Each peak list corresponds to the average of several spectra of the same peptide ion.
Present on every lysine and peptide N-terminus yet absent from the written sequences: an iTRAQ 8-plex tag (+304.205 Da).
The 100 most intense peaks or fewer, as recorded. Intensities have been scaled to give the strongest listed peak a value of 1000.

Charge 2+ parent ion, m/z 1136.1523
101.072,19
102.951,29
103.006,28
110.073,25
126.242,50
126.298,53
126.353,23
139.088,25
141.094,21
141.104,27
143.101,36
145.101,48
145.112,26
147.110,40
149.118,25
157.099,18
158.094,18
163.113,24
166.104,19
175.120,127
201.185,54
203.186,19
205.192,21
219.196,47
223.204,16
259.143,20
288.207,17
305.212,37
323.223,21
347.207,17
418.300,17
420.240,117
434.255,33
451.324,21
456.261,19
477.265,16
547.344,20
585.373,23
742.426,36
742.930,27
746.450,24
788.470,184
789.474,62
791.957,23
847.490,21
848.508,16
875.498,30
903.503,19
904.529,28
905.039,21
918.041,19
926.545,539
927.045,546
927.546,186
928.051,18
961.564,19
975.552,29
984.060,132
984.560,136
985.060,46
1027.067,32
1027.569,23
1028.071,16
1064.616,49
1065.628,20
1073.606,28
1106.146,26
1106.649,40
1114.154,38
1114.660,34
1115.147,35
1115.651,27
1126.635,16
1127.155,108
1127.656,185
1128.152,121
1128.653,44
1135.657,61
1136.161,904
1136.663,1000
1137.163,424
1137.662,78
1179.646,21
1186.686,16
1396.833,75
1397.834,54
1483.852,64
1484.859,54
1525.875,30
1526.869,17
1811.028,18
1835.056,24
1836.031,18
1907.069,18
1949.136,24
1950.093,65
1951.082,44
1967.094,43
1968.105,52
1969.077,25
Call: DGIREPILGLDVLQTATR
Probability: 99%
Modified residues: only the fixed ones | Calculated monoisotopic mass: 2270.2901 Da
Peaks accounted for:
  101.072 immonium Q
  158.094 y1-NH3+
  175.120 y1+
  259.143 y2-NH3+
  305.212 tag ion
  347.207 y3+
  420.240 b1+
  456.261 internal GIRE
  477.265 b2+
  742.426 b11++
  742.930 b11++ isotope
  746.450 b4+
  788.470 y7+
  789.474 y7+ isotope
  791.957 b12++
  847.490 a5+
  848.508 b13++
  875.498 b5+
  903.503 y8+
  918.041 y17-NH3++
  926.545 y17++
  927.045 y17++ isotope
  927.546 y17++ 2nd isotope
  928.051 y17++ 3rd isotope
  1073.606 y10+
  1127.155 prec-H2O++
  1127.656 prec-NH3++
  1128.152 prec-NH3++ isotope
  1128.653 prec-NH3++ 2nd isotope
  1136.161 prec++
  1136.663 prec++ isotope
  1137.163 prec++ 2nd isotope
  1137.662 prec++ 3rd isotope
  1186.686 y11+
  1396.833 y13+
  1397.834 y13+ isotope
  1483.852 b11+
  1484.859 b11+ isotope
  1525.875 y14+
  1526.869 y14+ isotope
  1835.056 y17-NH3+
  1836.031 y17-NH3+ isotope

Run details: The sample was prepared from Escherichia coli. Fragment ions were generated by HCD.